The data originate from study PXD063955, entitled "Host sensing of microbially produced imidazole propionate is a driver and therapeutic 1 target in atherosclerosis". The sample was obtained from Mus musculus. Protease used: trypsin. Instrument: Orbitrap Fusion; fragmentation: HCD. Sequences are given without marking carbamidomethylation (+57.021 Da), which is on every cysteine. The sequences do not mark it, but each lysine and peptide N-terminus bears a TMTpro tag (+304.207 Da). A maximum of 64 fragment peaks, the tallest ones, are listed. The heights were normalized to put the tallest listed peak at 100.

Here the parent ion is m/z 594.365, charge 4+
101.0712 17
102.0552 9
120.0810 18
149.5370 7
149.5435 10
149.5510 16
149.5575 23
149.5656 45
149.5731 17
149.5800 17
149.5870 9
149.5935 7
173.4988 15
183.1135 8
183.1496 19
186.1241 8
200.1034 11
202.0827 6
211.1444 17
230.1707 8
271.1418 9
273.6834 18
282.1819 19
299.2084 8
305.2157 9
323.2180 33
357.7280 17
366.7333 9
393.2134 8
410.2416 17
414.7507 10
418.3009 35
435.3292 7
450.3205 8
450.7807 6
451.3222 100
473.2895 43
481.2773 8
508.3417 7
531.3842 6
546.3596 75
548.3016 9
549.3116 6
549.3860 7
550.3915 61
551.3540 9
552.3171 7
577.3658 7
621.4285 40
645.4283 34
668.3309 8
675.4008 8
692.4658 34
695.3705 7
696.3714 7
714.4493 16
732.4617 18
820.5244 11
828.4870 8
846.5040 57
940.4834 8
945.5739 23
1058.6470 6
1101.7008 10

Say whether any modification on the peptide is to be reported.
No, none to report.

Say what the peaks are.
451.3222: y1+ +K | 550.3915: y2+ +V | 621.4285: y3+ +A | 692.4658: y4+ +A | 820.5244: y5+ +Q | 1101.7008: y8+ +PLA | 551.3540: y8++ | 418.3009: b1+ +L | 546.3596: b2+ +Q | 645.4283: b3+ +V | 732.4617: b4+ +S | 846.5040: b5+ +N | 945.5739: b6+ +V | 714.4493: b4-H2O+ | 828.4870: b5-H2O+ | 183.1496: int PL-CO | 200.1034: int AQ | 202.0827: int SN | 211.1444: int PL | 271.1418: int AQA | 282.1819: int PLA | 410.2416: int QPLA | 481.2773: int PLAQA | 552.3171: int PLAQAA | 101.0712: imm Q | 305.2157: whole tag

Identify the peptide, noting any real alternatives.
LQVSNVLSQPLAQAAVK
Match confidence: confident, 99%

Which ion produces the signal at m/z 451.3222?
What appears at m/z 451.3222 is y1+, namely the last residue (K), charge 1+.

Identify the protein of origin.
Dolichyl-diphosphooligosaccharide--protein glycosyltransferase subunit 2 (Rpn2, Q9DBG6), residues 290 to 306.

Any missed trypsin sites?
The peptide contains none.